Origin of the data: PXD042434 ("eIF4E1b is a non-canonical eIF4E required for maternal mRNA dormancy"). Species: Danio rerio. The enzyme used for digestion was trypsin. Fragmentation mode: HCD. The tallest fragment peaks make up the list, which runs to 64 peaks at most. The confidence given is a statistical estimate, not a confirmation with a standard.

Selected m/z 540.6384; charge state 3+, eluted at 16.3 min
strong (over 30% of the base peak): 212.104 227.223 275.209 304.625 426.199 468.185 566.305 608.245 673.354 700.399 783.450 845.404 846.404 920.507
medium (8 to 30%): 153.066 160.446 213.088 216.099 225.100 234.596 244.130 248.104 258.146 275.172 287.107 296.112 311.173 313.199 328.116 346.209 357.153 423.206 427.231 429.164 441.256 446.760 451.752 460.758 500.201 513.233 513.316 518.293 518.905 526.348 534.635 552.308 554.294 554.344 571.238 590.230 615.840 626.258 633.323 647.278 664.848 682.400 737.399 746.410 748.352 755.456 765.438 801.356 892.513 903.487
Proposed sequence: RGVQLQTHPNVDKK (99%)
PTMs: none
Elemental formula: C69H118N24O21
Monoisotopic mass: 1618.8903 Da
Bond coverage: 10 of 13
Source protein: Coatomer subunit delta (arcn1a, Q7ZW27)
Protein positions: 321-334
Protein's organism: Danio rerio
Neutral mass: 1618.893 Da
Stretches of unproven order: R1-V3, P9-N10
Annotated peaks:
- y2, 275.209
- PNV internal, 311.173
- b3, 313.199
- PNVD internal, 426.199
- b4, 441.256
- b8-18^2, 451.752
- b8^2, 460.758
- a5, 526.348
- prec-18^3, 534.635
- PNVDK internal, 554.294
- b5, 554.344
- b10^2, 566.305
- b11^2, 615.840
- b12-17^2, 664.848
- b12^2, 673.354
- b6, 682.400
- y6, 700.399
- b13^2, 737.399
- a7, 755.456
- b7-18, 765.438
- b7, 783.450
- a8, 892.513
- b8-17, 903.487
- b8, 920.507
Probably mixed in: HSDQASM[Oxidation]PDDTAAQK/3 at m/z 539.90, with b2 225.100, y2 275.172, y3 346.209, b4 468.185, y5 518.293, b6 626.258, y6 633.323, y7 748.352, y8 845.404